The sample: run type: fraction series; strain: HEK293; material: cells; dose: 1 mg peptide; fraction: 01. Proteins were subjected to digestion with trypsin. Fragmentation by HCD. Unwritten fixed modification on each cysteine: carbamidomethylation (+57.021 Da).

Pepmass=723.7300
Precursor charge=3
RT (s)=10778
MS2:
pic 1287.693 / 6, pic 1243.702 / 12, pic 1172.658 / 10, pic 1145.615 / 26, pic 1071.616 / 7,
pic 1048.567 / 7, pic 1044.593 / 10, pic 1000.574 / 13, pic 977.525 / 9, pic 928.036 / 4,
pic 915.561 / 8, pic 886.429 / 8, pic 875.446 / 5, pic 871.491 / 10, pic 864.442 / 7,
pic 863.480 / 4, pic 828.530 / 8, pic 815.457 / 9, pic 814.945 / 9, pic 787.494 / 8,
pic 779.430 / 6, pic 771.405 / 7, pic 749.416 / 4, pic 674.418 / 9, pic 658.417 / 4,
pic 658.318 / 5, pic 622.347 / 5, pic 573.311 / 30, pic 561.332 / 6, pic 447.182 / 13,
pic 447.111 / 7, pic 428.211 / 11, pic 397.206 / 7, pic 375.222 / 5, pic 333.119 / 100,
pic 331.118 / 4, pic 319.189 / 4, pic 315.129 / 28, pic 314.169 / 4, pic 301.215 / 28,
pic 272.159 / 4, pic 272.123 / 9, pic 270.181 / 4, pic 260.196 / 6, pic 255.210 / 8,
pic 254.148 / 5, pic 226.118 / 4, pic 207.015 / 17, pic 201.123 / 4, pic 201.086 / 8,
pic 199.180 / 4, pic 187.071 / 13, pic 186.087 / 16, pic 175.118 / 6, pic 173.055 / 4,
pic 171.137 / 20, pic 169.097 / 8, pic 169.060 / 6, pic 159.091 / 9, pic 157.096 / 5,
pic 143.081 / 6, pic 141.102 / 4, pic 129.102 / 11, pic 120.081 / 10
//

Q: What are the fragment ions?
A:
* 129.102 = y1-H2O
* 186.087 = b2
* 254.148 = int(SLA-H2O)
* 272.159 = int(SLA)
* 314.169 = int(AEL)
* 315.129 = b3
* 428.211 = b4
* 622.347 = y12++
* 658.417 = y5
* 779.430 = y15++
* 814.945 = y16++
* 828.530 = y7
* 871.491 = y17++
* 928.036 = y18++
* 1000.574 = y9
* 1071.616 = y10
* 1172.658 = y11
* 1243.702 = y12

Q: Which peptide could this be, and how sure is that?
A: [Carbamyl]-AAELIANSLATAGDGLIELRK
Confidence: 0.99

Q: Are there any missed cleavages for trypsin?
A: The chain stayed uncut after R20, which makes 1.

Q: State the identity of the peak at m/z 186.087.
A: mz=186.087; ion=b2; description=the first 2 residues (AA), charge 1+

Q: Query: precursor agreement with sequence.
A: The theoretical value, m/z 723.7340, yields a relative error of -5.5 ppm.